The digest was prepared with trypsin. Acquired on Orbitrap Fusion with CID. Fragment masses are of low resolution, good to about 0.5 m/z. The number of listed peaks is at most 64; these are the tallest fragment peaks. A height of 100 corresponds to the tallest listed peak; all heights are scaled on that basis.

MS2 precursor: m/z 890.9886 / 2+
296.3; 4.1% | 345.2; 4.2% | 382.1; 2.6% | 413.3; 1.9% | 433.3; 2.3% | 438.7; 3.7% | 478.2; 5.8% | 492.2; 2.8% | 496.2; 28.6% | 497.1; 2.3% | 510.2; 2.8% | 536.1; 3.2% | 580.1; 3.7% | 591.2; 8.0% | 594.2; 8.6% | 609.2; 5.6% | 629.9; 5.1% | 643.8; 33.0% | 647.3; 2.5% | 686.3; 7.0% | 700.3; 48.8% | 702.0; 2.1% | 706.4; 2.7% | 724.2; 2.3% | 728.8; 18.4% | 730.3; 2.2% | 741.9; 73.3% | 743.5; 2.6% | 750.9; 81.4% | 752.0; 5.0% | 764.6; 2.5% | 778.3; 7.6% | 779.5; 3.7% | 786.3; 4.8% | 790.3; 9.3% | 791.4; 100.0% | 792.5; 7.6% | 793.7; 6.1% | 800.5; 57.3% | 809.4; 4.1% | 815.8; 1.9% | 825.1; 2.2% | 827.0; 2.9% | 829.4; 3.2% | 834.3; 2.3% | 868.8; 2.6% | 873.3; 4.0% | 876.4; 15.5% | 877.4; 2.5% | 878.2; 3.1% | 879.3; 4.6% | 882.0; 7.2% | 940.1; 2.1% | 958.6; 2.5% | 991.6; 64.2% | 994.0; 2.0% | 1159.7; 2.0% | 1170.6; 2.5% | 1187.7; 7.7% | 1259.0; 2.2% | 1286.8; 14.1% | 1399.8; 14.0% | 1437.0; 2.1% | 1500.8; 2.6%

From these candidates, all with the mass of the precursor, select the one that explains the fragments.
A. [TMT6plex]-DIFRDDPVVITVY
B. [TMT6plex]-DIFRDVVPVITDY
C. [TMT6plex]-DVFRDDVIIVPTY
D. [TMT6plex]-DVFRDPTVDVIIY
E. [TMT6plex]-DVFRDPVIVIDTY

Option A. Looking at matched b and y ions, we get 16 for A, 4 for B, 4 for C, 7 for D and 4 for E.

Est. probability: 0.99
Assigned peaks:
345.2,b(1)
382.1,y(3)
496.2,b(6)++
594.2,y(5)
643.8,b(9)++
700.3,b(10)++
743.5,b(4)-H2O
750.9,b(11)++
790.3,y(7)
800.5,b(12)++
876.4,b(5)
877.4,b(5) isotope
882.0,precursor-H2O++
991.6,b(6)
1170.6,b(8)-NH3
1187.7,b(8)
1286.8,b(9)
1399.8,b(10)
1437.0,y(12)
1500.8,b(11)